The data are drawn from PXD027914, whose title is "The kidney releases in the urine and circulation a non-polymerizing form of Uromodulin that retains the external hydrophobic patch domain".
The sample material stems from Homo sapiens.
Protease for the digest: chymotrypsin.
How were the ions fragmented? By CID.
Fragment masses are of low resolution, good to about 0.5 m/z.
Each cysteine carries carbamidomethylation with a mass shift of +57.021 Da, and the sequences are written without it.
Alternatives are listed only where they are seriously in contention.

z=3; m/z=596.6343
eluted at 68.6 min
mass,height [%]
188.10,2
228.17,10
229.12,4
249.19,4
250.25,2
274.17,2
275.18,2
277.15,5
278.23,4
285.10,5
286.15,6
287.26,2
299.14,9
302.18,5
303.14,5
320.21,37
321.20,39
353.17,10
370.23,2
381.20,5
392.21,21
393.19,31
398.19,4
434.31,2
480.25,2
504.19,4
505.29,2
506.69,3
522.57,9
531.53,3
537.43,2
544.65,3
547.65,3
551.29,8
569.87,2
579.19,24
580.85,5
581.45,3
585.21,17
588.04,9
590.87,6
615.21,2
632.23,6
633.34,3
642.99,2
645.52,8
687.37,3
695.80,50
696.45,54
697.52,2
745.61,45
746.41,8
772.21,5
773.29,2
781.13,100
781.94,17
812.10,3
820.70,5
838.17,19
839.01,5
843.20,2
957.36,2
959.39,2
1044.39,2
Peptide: LNAVTESEKALQSNHF, near certain, 99%
Mods: none; Elemental formula: C77H122N22O27; Error: -2.2 ppm; Bond coverage: 12 of 15; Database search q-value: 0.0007; Observed mass: 1786.881 Da
Fragment ions: 303.14 y2+, 504.19 y4+, 632.23 y5+, 537.43 y9++, 580.85 y10++, 645.52 y11++, 695.80 y12++, 781.13 y14++, 838.17 y15++, 228.17 b2+, 299.14 b3+, 398.19 b4+, 522.57 b10++, 579.19 b11++, 642.99 b12++, 812.10 b15++, 285.10 y2-H2O+, 381.20 b4-NH3+, 745.61 y13++ or y6+, 633.34 y5+ isotope